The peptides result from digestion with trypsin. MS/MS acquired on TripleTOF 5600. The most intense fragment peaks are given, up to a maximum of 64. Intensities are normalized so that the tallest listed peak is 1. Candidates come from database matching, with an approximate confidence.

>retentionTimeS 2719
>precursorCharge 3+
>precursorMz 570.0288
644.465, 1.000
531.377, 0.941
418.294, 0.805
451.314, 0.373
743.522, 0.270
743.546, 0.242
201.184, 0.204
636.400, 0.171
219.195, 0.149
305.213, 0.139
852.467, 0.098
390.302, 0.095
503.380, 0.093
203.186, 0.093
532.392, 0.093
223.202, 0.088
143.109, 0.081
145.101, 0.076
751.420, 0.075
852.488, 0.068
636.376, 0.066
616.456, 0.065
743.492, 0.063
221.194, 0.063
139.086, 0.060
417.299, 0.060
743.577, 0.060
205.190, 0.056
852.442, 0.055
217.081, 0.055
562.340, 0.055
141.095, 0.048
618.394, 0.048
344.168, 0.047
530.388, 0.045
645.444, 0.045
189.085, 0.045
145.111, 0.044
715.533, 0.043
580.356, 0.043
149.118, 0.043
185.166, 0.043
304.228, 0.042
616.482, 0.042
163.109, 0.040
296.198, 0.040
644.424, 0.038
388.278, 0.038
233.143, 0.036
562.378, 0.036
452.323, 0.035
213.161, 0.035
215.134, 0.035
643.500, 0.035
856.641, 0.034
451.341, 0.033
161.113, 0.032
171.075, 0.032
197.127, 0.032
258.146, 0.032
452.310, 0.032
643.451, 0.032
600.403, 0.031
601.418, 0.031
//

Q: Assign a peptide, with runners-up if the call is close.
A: [+304.2054]-ILIVITDGQK[+304.2054] (confidence 99%)

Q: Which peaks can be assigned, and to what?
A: 189.085 (internal-TD-CO) | 217.081 (internal-TD) | 305.213 (cleaved tag) | 390.302 (a1) | 418.294 (b1) | 451.314 (y1) | 503.380 (a2) | 531.377 (b2) | 562.340 (y2-NH3) | 580.356 (y8-H2O^2+) | 636.400 (y3) | 644.465 (b3) | 715.533 (a4) | 743.522 (b4) | 751.420 (y4) | 852.467 (y5)

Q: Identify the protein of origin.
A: VWFA domain-containing protein (ITGAX, A0ABI7YTQ1), residues 292 to 301 (not unique: other genes encoding it, 1).

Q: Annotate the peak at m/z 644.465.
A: m/z 644.465: b3, the first 3 residues (ILI), charge 1+.

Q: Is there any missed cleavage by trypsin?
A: None were missed.

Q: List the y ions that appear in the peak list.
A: y1, y3, y4 and y5.